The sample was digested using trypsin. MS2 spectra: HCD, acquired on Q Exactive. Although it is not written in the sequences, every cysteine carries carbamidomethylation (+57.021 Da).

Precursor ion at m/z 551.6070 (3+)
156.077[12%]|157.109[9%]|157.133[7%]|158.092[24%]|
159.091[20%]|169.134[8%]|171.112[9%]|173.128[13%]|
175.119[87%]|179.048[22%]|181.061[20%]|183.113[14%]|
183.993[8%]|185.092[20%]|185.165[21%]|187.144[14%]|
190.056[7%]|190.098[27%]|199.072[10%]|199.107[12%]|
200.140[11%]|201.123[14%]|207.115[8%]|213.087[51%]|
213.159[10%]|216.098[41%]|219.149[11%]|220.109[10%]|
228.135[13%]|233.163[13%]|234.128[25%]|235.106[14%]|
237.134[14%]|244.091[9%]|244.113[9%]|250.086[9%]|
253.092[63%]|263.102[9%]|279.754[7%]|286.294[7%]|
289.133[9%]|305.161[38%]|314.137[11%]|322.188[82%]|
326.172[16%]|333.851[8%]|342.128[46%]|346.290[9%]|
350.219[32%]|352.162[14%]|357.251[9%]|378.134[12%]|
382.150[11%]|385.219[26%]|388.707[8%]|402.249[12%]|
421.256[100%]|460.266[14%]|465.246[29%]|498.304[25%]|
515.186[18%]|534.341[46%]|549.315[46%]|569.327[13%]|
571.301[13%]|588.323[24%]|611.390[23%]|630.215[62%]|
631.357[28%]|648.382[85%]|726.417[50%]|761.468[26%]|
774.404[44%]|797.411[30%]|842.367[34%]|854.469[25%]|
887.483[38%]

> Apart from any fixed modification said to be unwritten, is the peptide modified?
No, there is none to report.

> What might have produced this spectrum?
IVHDFDDYNLVFR (secure, 99%)

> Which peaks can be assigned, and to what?
y1-H2O+ (157.109), y1-NH3+ (158.092), y1+ (175.119), a2+ (185.165), b2+ (213.159), y2-NH3+ (305.161), y2+ (322.188), b3+ (350.219), internal VHD (352.162), y3+ (421.256), b4+ (465.246), internal HDFD (515.186), y4+ (534.341), y5-NH3+ (631.357), y5+ (648.382), b7+ (842.367)

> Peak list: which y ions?
y1, y2, y3, y4 and y5.

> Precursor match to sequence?
Referenced to the computed m/z of 551.6071, the error is -0.2 ppm.